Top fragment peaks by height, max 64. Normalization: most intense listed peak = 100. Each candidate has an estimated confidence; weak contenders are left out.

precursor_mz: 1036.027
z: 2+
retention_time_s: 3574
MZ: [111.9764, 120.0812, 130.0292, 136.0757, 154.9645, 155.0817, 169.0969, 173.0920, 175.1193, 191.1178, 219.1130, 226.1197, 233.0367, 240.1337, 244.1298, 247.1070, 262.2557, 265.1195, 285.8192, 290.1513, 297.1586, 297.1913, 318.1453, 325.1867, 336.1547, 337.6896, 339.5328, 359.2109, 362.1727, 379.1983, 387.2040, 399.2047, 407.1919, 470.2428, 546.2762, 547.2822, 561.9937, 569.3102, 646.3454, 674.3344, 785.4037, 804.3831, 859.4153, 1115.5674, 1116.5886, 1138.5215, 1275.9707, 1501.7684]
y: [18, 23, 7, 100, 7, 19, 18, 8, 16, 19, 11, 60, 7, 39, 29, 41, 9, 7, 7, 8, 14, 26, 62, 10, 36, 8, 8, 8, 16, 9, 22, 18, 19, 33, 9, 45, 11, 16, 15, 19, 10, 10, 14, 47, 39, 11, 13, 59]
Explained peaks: 547.2822: y6, 646.3454: y7, 1115.5674: y12, 1501.7684: y16, 265.1195: b2, 336.1547: b3, 407.1919: b4, 247.1070: b2-H2O, 318.1453: b3-H2O, 379.1983: a4, 155.0817: int PG, 169.0969: int PA, 173.0920: int TA, 191.1178: int AF-CO, 219.1130: int AF, 226.1197: int TAA-H2O, 240.1337: int PAA, 244.1298: int TAA, 290.1513: int AAF, 387.2040: int PAAF, 399.2047: int PGML, 470.2428: int PGMLA, 569.3102: int PGMLAV, 120.0812: imm. F, 136.0757: imm. Y
Suggested sequence: YTAAYPAAFPGMLAVGATNGK
Match confidence: strong
Modified residues: none | Chemical formula: C95H143N23O27S | Theoretical neutral mass: 2070.0244 Da | Share of listed intensity explained: 72% | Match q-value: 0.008 | Source protein: Dentilisin component prtP like protein (prtP, S6A8U2) | Location: 375-395 | Order not shown by the fragments: Y1-T2, P6-F9, P10-A14, G16-K21

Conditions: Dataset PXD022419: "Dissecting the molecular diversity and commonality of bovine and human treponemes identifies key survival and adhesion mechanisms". Sample details: organism: Treponema pedis; material: cell pellet. The protein sample was treated with trypsin for digestion. Measurements were performed with Q Exactive as the instrument.